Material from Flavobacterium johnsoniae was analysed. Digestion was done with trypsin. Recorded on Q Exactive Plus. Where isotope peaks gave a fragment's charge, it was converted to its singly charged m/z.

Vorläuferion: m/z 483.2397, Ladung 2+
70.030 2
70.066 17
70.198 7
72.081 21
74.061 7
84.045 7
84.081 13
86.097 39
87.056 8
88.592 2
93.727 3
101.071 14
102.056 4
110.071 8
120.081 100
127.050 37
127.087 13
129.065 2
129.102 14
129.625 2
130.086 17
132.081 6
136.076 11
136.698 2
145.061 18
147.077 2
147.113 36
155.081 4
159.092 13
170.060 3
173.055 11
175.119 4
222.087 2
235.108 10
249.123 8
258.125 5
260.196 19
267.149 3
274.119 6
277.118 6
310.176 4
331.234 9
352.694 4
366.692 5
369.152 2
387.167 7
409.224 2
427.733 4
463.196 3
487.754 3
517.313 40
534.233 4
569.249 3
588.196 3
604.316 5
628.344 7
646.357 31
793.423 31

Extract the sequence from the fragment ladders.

The precursor, m/z 483.2397 with charge state 2+, has neutral mass 964.465 Da.

y series, read from the C-terminus, beginning at water plus a proton (19.018):
y1 147.113: +128.095 = K
y2 260.196: +113.083 = L/I
y3 331.234: +71.038 = A
y4 517.313: +186.079 = W
y5 646.357: +129.044 = E
y6 793.423: +147.066 = F
Last y ion to whole peptide (MH+): 172.05 = possibly D + G (order not shown)

Combined: {172.05}FEWALK. These steps give only the mass of each gap. Each L may be isoleucine.

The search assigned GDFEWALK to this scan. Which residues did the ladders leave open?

172.05 = GD (calculated 172.048)
Total: 964.465 Da calculated, 964.465 Da from the precursor.

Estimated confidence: near certain, 99%
Interpreted peaks: 147.113 (y1); 260.196 (y2); 331.234 (y3); 517.313 (y4); 646.357 (y5); 793.423 (y6); 173.055 (b2); 129.102 (y1-H2O); 130.086 (y1-NH3); 628.344 (y5-H2O); 145.061 (a2); 249.123 (int FE-CO); 258.125 (int WA); 277.118 (int FE); 369.152 (int EWA-H2O); 387.167 (int EWA); 463.196 (int FEW); 534.233 (int FEWA); 84.045 (Imm-E-H2O); 84.081 (Imm-K-NH3); 86.097 (Imm-L/I); 102.056 (Imm-E); 120.081 (Imm-F); 159.092 (Imm-W)